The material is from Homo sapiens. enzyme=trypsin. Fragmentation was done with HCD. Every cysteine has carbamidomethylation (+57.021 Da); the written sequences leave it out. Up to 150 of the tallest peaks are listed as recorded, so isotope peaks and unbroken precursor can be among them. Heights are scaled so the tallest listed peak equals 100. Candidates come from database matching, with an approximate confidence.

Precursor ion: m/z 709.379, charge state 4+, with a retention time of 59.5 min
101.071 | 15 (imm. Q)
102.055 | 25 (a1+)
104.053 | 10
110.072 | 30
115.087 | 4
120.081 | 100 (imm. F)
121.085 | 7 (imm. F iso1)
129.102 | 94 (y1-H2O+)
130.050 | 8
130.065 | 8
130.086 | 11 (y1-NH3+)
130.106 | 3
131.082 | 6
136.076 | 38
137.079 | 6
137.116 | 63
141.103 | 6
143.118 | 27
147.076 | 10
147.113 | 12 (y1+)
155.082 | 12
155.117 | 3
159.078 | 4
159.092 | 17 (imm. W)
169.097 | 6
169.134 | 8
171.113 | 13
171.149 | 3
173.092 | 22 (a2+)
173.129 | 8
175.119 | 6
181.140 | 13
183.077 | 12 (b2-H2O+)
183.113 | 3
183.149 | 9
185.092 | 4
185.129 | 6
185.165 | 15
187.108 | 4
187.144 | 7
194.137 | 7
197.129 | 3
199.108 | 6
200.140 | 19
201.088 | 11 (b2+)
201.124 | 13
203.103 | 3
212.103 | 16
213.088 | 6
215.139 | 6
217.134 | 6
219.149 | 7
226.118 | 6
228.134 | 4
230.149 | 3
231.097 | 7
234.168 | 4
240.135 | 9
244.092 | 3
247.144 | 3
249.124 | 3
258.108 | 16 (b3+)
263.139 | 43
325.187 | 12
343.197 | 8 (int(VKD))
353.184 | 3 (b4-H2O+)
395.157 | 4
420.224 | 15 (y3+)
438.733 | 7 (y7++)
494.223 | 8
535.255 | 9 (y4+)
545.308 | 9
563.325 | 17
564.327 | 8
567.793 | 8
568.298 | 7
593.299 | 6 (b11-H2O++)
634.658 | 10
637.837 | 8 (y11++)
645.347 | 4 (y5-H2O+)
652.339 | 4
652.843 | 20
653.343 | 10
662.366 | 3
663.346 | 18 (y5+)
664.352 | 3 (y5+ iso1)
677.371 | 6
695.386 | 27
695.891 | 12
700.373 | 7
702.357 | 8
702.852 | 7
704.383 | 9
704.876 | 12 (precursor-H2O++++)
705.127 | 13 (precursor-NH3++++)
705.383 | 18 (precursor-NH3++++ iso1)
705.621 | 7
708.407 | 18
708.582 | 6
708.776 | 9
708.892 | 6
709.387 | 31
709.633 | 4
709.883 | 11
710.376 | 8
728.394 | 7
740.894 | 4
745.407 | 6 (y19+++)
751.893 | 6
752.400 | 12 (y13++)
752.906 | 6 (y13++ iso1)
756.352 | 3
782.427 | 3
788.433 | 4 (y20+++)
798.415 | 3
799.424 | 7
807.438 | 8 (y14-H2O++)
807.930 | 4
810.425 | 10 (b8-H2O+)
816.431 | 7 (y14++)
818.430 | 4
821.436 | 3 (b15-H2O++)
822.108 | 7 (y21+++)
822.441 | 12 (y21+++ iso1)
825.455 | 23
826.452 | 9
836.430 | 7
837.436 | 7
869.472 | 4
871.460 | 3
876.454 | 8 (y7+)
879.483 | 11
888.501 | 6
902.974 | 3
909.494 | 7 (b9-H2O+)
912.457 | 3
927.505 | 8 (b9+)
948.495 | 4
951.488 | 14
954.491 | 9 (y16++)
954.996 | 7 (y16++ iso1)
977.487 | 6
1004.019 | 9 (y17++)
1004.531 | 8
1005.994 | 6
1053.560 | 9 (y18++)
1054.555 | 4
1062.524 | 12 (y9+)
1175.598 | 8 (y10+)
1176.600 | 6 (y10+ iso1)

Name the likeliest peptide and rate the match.
1) EAGITEKVVFEQTKVIADNVKDWSK, 99%

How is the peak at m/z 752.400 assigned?
m/z 752.400, ion y13++, the last 13 residues (TKVIADNVKDWSK), charge 2+.

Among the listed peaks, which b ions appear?
b2, b3 and b9.